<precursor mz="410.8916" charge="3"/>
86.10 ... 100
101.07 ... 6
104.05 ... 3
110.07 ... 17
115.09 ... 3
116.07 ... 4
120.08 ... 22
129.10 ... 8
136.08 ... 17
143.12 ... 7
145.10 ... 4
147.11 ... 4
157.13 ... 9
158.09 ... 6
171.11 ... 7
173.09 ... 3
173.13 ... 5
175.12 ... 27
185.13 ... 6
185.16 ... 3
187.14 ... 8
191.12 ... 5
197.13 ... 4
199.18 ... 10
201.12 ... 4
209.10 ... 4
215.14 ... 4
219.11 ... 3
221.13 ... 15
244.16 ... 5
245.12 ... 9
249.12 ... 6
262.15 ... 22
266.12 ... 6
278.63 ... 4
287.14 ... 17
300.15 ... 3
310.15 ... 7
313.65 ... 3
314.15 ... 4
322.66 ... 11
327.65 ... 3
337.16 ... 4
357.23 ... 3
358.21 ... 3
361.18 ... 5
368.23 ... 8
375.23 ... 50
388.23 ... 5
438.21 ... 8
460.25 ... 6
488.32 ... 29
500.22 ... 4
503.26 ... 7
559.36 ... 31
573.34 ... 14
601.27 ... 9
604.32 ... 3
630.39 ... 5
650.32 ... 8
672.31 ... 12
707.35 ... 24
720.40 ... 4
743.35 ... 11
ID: TAHQYAALLSR (prob. 99%)
PTMs: none; Chemical formula: C54H87N17O16; Calculated mass: 1229.6517 Da; Share of listed intensity explained: 64%; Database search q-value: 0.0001; Protein: Proteasome subunit beta (TGGT1_280710, S7UUN4); Residues: 111-121; Taxon: Toxoplasma gondii; Measured neutral mass: 1229.653 Da
Fragment annotation: 86.10 [immonium L/I], 101.07 [immonium Q], 110.07 [immonium H], 136.08 [immonium Y], 145.10 [a2], 157.13 [AL-CO internal], 158.09 [y1-NH3], 173.09 [b2], 173.13 [LS-CO internal], 175.12 [y1], 185.13 [AL internal], 201.12 [LS internal], 209.10 [AH internal], 245.12 [y2-NH3], 262.15 [y2], 266.12 [HQ internal], 310.15 [b3], 327.65 [b6-H2O(2+)], 337.16 [AHQ internal], 357.23 [y3-H2O], 358.21 [y3-NH3], 375.23 [y3], 388.23 [y7-H2O(2+)], 438.21 [b4], 488.32 [y4], 500.22 [AHQY internal], 559.36 [y5], 601.27 [b5], 630.39 [y6], 672.31 [b6], 743.35 [b7]

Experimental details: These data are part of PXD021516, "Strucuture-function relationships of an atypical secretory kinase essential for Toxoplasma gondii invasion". Material from Toxoplasma gondii GT1 was analysed. RON4 immunoprecipitate run into SDS-PAGE gel, in-gel trypsin digestion, nanoLC (Easy nLC 1000, C18) on Q Exactive Plus Orbitrap. Proteins were proteolysed with trypsin. Acquisition instrument: Q Exactive Plus.